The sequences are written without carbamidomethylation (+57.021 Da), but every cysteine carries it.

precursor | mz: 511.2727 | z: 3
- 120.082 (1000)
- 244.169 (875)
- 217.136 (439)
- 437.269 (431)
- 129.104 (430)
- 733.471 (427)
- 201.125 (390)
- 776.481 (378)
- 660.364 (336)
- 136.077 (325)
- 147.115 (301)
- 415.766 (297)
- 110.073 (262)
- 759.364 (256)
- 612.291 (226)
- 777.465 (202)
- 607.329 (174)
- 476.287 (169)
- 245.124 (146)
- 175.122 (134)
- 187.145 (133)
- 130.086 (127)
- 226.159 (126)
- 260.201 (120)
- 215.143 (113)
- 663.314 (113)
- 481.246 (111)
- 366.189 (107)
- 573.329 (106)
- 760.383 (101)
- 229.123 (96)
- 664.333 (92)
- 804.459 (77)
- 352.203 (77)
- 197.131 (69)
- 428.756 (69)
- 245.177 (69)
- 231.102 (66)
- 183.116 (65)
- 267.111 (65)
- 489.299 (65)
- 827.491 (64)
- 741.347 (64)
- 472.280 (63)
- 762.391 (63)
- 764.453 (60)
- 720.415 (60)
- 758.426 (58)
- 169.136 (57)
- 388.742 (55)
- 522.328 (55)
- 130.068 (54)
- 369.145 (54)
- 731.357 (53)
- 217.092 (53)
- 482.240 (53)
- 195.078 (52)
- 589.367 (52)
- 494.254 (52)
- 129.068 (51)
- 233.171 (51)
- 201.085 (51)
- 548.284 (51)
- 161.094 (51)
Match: TIHEMFLSTLDPK
Certainty: 0.99
Other candidates: none found
PTMs: none
Mass error: +13.7 ppm
Intensity explained: 45%
Backbone bonds with an ion: 10 of 12
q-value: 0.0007
Protein's organism: Homo sapiens
Precursor neutral mass: 1530.796 Da
Residues whose order the peaks leave open: T1-I2, L10-D11
Interpreted peaks:
- 120.082 (1000) immonium F
- 244.169 (875) y2
- 217.136 (439) n/a
- 437.269 (431) n/a
- 129.104 (430) y1-H2O
- 733.471 (427) n/a
- 201.125 (390) n/a
- 776.481 (378) n/a
- 660.364 (336) y6
- 136.077 (325) n/a
- 147.115 (301) y1
- 415.766 (297) n/a
- 110.073 (262) immonium H
- 759.364 (256) b6
- 612.291 (226) b5
- 777.465 (202) n/a
- 607.329 (174) n/a
- 476.287 (169) n/a
- 245.124 (146) n/a
- 175.122 (134) n/a
- 187.145 (133) a2
- 130.086 (127) y1-NH3
- 226.159 (126) y2-H2O
- 260.201 (120) n/a
- 215.143 (113) b2
- 663.314 (113) n/a
- 481.246 (111) b4
- 366.189 (107) n/a
- 573.329 (106) y5
- 760.383 (101) n/a
- 229.123 (96) n/a
- 664.333 (92) n/a
- 804.459 (77) n/a
- 352.203 (77) b3
- 197.131 (69) b2-H2O
- 428.756 (69) n/a
- 245.177 (69) n/a
- 231.102 (66) n/a
- 183.116 (65) n/a
- 267.111 (65) n/a
- 489.299 (65) n/a
- 827.491 (64) n/a
- 741.347 (64) b6-H2O
- 472.280 (63) y4
- 762.391 (63) n/a
- 764.453 (60) n/a
- 720.415 (60) n/a
- 758.426 (58) n/a
- 169.136 (57) n/a
- 388.742 (55) n/a
- 522.328 (55) n/a
- 130.068 (54) n/a
- 369.145 (54) n/a
- 731.357 (53) n/a
- 217.092 (53) n/a
- 482.240 (53) n/a
- 195.078 (52) n/a
- 589.367 (52) n/a
- 494.254 (52) n/a
- 129.068 (51) n/a
- 233.171 (51) n/a
- 201.085 (51) n/a
- 548.284 (51) n/a
- 161.094 (51) n/a

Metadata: This one is from Homo sapiens. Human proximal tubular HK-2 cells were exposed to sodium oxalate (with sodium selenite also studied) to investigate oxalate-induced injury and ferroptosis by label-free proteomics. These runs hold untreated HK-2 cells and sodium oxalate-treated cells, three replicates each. Sample conditions: strain: HK-2; material: cells. Digestion: trypsin. The spectra come from Q Exactive, and fragmentation was by HCD.